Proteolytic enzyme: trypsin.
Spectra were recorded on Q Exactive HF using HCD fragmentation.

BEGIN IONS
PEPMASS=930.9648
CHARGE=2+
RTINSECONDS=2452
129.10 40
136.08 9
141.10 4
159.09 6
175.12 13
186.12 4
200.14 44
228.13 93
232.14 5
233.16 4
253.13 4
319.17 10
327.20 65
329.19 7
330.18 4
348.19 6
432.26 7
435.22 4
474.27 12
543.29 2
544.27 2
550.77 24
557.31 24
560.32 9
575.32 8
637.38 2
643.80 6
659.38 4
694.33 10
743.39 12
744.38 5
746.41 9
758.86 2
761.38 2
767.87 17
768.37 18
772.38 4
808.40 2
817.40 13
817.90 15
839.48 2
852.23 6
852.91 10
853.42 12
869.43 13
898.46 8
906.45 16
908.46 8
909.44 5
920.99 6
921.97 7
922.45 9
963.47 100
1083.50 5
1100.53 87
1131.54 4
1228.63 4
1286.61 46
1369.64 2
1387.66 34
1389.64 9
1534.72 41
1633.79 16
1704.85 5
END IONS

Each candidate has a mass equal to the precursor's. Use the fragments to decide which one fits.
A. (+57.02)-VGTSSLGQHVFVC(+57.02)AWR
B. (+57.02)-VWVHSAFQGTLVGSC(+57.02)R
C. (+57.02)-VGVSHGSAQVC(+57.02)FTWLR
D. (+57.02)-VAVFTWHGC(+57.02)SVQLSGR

Candidate D: (+57.02)-VAVFTWHGC(+57.02)SVQLSGR.

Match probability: 0.90
Interpreted peaks: 175.12 y1+, 232.14 y2+, 319.17 y3+, 432.26 y4+, 560.32 y5+, 659.38 y6+, 746.41 y7+, 906.45 y8+, 963.47 y9+, 1100.53 y10+, 550.77 y10++, 1286.61 y11+, 643.80 y11++, 1387.66 y12+, 694.33 y12++, 1534.72 y13+, 767.87 y13++, 1633.79 y14+, 817.40 y14++, 1704.85 y15+, 852.91 y15++, 228.13 b2+, 327.20 b3+, 474.27 b4+, 575.32 b5+, 898.46 b7+, 543.29 y5-NH3+, 1083.50 y10-NH3+, 1369.64 y12-H2O+, 758.86 y13-H2O++, 808.40 y14-H2O++, 557.31 b5-H2O+, 743.39 b6-H2O+, 129.10 a1+, 200.14 a2+, 921.97 parent-H2O++, 922.45 parent-NH3++, 330.18 internal VFT-H2O, 348.19 internal VFT, 159.09 imm(W), 768.37 y13++ M+1, 817.90 y14++ M+1